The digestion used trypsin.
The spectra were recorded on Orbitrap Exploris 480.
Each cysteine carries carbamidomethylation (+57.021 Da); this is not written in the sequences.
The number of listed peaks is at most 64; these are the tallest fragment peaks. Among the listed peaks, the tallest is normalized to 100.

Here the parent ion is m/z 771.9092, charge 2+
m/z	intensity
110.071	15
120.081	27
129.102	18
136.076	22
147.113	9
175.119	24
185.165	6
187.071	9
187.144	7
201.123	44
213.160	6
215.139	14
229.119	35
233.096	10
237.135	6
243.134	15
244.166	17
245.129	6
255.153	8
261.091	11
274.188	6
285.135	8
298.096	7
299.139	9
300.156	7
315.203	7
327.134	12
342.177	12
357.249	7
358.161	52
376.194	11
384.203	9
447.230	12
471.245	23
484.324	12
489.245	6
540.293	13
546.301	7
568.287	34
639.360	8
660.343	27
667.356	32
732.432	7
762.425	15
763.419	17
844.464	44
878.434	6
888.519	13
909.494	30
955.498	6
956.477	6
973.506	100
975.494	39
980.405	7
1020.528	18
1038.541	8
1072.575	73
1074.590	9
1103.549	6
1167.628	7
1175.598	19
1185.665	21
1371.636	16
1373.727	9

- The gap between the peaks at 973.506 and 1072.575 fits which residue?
  Spacing 99.069 -> valine (V), residue mass 99.068.

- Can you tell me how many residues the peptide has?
  Residues: 14.

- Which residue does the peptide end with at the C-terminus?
  R = arginine.

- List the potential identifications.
  DLELVEALNVASNR, 99%

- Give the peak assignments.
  {"y1": 175.119, "int(LV-28)": 185.165, "a2": 201.123, "int(LV)": 213.160, "int(LE-28)": 215.139, "b2": 229.119, "int(LE)": 243.134, "int(VEA)": 300.156, "b3": 358.161, "y3": 376.194, "y4": 447.230, "b4": 471.245, "y5": 546.301, "y6": 660.343, "y8": 844.464, "y9-18": 955.498, "y9-17": 956.477, "y9": 973.506, "y10": 1072.575, "b11": 1167.628, "y11": 1185.665}

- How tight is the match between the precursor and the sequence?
  The mass error is -0.7 ppm, as the calculated m/z is 771.9097.

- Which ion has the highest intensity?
  The peak at m/z 973.506 belongs to y9, i.e. the last 9 residues (EALNVASNR), charge 1+.

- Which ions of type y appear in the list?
  y1, y3, y4, y5, y6, y8, y9, y10 and y11.